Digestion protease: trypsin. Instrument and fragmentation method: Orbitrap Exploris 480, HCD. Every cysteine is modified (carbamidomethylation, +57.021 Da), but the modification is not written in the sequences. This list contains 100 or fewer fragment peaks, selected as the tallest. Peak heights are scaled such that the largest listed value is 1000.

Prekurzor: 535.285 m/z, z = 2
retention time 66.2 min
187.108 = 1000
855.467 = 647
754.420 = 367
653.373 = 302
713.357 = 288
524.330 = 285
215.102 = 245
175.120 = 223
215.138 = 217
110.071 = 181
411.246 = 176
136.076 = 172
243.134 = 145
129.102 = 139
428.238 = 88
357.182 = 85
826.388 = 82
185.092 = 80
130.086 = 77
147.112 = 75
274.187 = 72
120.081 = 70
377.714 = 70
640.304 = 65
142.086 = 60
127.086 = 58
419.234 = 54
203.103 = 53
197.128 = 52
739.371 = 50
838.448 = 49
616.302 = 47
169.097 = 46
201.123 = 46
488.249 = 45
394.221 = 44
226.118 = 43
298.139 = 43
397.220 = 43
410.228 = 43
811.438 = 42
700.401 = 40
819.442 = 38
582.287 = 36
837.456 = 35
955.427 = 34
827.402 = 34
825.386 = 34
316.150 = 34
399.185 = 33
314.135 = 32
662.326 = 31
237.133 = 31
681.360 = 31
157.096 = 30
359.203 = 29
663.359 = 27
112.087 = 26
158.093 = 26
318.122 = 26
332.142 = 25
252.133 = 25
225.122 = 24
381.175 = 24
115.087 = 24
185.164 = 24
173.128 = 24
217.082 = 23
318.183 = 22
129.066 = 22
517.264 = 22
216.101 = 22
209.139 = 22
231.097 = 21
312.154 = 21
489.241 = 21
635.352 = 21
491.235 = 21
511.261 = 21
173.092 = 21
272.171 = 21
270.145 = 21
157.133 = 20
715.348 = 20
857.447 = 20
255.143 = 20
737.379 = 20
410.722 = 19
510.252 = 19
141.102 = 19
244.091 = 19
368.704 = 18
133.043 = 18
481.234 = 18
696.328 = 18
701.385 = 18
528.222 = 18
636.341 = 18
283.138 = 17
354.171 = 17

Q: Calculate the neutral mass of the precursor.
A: 1068.555 Da, which is the difference m/z − 1.00728 multiplied by 2.

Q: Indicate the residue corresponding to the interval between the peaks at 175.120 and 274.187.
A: gap=99.067; residue=valine (V); residue mass=99.068

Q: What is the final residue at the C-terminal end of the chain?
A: The residue is arginine (R).

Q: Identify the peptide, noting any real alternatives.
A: DVTTELHVR (confident)

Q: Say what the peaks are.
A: 110.071 Imm-H, 112.087 Imm-R-NH3, 158.093 y1-NH3, 173.128 int(VT-CO), 175.120 y1, 185.092 int(TT-H2O), 187.108 a2, 201.123 int(VT), 203.103 int(TT), 209.139 int(HV-CO), 215.102 b2, 215.138 int(EL-CO), 225.122 int(EL-H2O), 231.097 int(TE), 237.133 int(HV), 243.134 int(EL), 274.187 y2, 298.139 b3-H2O, 314.135 int(TTE-H2O), 316.150 b3, 318.183 y5-H2O++, 332.142 int(TTE), 377.714 y6++, 394.221 y3-NH3, 399.185 b4-H2O, 411.246 y3, 419.234 y7-H2O++, 428.238 y7++, 524.330 y4, 636.341 y5-NH3, 653.373 y5, 754.420 y6, 837.456 y7-H2O, 838.448 y7-NH3, 855.467 y7

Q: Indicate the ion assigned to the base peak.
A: The identity of the m/z 187.108 peak is a2: the first 2 residues (DV), charge 1+, minus CO.

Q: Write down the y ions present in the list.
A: y1, y2, y3, y4, y5, y6 and y7.